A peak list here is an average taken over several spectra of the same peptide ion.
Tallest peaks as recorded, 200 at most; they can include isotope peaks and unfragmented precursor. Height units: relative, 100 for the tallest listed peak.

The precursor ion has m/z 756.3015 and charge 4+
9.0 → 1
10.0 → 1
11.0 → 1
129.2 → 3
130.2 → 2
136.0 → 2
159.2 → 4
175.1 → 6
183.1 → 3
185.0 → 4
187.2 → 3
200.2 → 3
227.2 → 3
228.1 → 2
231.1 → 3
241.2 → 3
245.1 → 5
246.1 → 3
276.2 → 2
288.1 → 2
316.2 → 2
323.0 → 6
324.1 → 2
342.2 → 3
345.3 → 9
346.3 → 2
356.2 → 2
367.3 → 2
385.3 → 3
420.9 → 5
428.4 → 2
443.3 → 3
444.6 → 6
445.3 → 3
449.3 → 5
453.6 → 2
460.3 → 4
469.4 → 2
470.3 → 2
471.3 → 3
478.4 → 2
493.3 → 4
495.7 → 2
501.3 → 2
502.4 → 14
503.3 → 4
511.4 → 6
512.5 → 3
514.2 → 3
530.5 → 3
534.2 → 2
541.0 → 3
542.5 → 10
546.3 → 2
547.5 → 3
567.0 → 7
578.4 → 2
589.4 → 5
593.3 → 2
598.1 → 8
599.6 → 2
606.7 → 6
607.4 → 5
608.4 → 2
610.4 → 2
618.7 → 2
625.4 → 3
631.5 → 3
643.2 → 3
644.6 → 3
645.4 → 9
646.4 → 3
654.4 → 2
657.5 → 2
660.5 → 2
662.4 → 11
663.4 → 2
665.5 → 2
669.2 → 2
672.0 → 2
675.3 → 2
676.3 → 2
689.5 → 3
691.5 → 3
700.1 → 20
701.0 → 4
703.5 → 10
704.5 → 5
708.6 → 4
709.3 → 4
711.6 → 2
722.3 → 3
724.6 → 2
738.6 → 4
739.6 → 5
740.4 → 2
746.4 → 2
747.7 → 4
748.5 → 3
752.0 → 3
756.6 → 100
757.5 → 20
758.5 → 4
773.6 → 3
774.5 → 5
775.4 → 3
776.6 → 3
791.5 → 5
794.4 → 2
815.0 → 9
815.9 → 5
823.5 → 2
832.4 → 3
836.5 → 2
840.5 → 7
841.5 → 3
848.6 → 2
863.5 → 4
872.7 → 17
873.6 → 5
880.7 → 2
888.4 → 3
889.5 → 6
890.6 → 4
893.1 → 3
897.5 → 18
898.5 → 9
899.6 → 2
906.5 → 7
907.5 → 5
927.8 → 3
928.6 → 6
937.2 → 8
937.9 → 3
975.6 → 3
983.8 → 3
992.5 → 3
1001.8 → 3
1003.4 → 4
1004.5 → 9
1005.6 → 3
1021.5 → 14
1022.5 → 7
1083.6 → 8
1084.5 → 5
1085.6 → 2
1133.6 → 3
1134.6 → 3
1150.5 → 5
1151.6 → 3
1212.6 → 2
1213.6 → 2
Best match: QVRYDEDDEEDDDGEEWGHNEDVAR [secure, 99%]
Chemical formula: C122H172N36O55
Intensity explained: 36%
Bonds covered: 16 of 24
Fragment assignments:
175.1  y1 +R
345.3  y3 +VA
460.3  y4 +D
589.4  y5 +E
703.5  y6 +N
840.5  y7 +H
897.5  y8 +G
1083.6  y9 +W
542.5  y9(2+)
1212.6  y10 +E
700.1  y12(2+) +GE
815.0  y14(2+) +DD
872.7  y15(2+) +D
937.2  y16(2+) +E
1001.8  y17(2+) +E
662.4  b5
906.5  b7 +ED
1021.5  b8 +D
511.4  b8(2+)
1150.5  b9 +E
443.3  y4-NH3
823.5  y7-NH3
367.3  b3-NH3
645.4  b5-NH3
888.4  b7-H2O
889.5  b7-NH3
1004.5  b8-NH3
200.2  a2
159.2  Imm-W
646.4  b5-NH3 M+1
663.4  b5 M+1
704.5  y6 M+1
890.6  b7-NH3 M+1
898.5  y8 M+1
907.5  b7 M+1
1005.6  b8-NH3 M+1
1022.5  b8 M+1
1084.5  y9 M+1
1151.6  b9 M+1

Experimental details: Sample from Zea mays. MS2 fragmentation method: HCD. The fragment scans are low resolution (about ±0.5 m/z).